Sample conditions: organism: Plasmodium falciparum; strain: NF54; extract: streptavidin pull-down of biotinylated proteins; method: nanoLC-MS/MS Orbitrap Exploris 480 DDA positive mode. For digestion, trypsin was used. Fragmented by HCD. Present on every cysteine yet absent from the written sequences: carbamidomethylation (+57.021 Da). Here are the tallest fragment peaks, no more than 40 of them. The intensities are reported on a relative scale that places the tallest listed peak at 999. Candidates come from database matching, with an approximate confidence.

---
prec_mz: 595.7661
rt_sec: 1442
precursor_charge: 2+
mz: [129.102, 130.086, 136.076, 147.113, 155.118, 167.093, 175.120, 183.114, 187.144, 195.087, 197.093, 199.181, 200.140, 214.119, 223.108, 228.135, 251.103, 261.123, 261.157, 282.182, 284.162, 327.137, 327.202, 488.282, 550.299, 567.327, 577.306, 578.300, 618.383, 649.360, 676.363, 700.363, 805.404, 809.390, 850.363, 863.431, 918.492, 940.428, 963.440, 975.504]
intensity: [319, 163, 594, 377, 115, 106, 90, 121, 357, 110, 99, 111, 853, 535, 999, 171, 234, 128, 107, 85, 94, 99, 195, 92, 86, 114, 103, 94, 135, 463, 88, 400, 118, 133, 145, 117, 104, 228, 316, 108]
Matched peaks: y1 +K 147.11, y5 649.36, y6 +C 809.39, y7 +M 940.43, b2 +SY 251.10, y1-H2O 129.10, y1-NH3 130.09, a2 223.11, immonium Y 136.08
Best hit: SYMCPYIEK
Certainty: high, 99%
Lower-ranked matches: none
Chemical formula: C53H79N11O16S2
Theoretical neutral mass: 1189.5148 Da
Precursor mass error: +2.4 ppm
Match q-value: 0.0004